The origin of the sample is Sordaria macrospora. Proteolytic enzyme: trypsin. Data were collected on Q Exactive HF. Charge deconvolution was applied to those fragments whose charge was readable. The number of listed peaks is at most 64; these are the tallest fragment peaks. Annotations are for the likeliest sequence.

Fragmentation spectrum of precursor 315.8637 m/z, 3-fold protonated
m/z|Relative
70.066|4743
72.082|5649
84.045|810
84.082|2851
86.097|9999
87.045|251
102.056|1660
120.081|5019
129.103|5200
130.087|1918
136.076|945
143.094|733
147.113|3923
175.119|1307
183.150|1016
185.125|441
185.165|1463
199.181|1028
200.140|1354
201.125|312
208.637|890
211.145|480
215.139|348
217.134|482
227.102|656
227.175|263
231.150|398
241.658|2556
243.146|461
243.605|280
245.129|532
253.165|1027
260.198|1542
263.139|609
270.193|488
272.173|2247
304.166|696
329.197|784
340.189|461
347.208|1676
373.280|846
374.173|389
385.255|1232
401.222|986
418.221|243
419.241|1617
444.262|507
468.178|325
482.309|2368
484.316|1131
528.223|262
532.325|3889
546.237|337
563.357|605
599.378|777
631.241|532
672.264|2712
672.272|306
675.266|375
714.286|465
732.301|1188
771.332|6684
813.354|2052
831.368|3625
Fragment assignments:
m/z 147.113: y1
m/z 260.198: y2
m/z 373.280: y3
m/z 599.378: y5
m/z 200.140: b2
m/z 347.208: b3
m/z 444.262: b4
m/z 129.103: y1-H2O
m/z 130.087: y1-NH3
m/z 484.316: y4-H2O
m/z 329.197: b3-H2O
m/z 340.189: internal PEL
m/z 374.173: internal FPE
m/z 70.066: P immonium
m/z 84.045: E-H2O immonium
m/z 84.082: K-NH3 immonium
m/z 86.097: L/I immonium
m/z 102.056: E immonium
m/z 120.081: F immonium
Putative peptide: AKFPELIK
Match confidence: very strong
Modifications: none; Formula: C46H76N10O11; Monoisotopic mass: 944.5695 Da; Error: -0.2 ppm; Cleavages seen: 6 of 7; From protein: acetylornithine transaminase (SMACR_04149, A0A8S8ZNZ3); Location: 380-387; Organism: Sordaria macrospora; Neutral mass: 944.569 Da; Residues the ladder does not order: A1-K2